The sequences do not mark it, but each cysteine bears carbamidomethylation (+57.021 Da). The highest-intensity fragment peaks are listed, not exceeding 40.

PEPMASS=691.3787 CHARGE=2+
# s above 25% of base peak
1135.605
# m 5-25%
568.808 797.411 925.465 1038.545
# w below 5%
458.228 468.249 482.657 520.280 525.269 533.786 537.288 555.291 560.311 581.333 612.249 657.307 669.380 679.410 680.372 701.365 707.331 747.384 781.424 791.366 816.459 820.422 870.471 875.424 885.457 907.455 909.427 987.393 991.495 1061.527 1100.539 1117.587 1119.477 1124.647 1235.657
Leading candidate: FVPLQDTISSFK
Estimated confidence: 99%
PTMs: none | Calculated monoisotopic mass: 1380.7289 Da | Explained intensity: 73% | Bonds covered: 7 of 11 | Precursor neutral mass: 1380.743 Da | Order taken from the database: F1-V2, D6-T7, S9-F11
Ions assigned: int(LQDT) (458.228); y4+ (468.249); y5+ (581.333); y7+ (797.411); y8-H2O+ (907.455); y8+ (925.465); y9+ (1038.545); y10-H2O+ (1117.587); y10+ (1135.605); b11+ (1235.657)

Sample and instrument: The sample analysed here came from Phytophthora nicotianae. Conditions of this sample: material: zoospore flagella membrane fraction; time: zoospore stage; medium: V8 liquid medium, then 2% water agar for 7 days, zoospores released in water; extract: membrane-enriched (Mem-PER), SDS-PAGE gel band in-gel tryptic digest. The proteins had been digested by trypsin. The instrument in this experiment was timsTOF Pro.